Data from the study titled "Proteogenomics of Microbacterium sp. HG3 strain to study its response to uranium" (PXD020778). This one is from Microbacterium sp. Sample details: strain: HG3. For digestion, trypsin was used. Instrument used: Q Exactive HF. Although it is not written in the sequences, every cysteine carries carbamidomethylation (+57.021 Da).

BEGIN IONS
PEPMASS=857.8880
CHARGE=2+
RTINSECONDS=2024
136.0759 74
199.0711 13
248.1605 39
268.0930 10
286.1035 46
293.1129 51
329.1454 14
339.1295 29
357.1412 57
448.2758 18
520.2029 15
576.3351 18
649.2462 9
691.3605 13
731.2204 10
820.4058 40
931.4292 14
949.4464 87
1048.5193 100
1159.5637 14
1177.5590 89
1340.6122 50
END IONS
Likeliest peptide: ESSAYEVEEDGATVTK (0.99)
Modified residues: none; Elemental formula: C71H111N17O32; Calculated mass: 1713.7581 Da; Bonds covered: 9 of 15; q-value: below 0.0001; Precursor neutral mass: 1713.761 Da
What each peak is: 136.0759 [imm. Y], 199.0711 [b2-H2O+], 248.1605 [y2+], 286.1035 [b3-H2O+], 293.1129 [int(YE)], 357.1412 [b4-H2O+], 448.2758 [y4+], 520.2029 [b5-H2O+], 576.3351 [y6+], 649.2462 [b6-H2O+], 691.3605 [y7+], 820.4058 [y8+], 931.4292 [y9-H2O+], 949.4464 [y9+], 1048.5193 [y10+], 1177.5590 [y11+], 1340.6122 [y12+]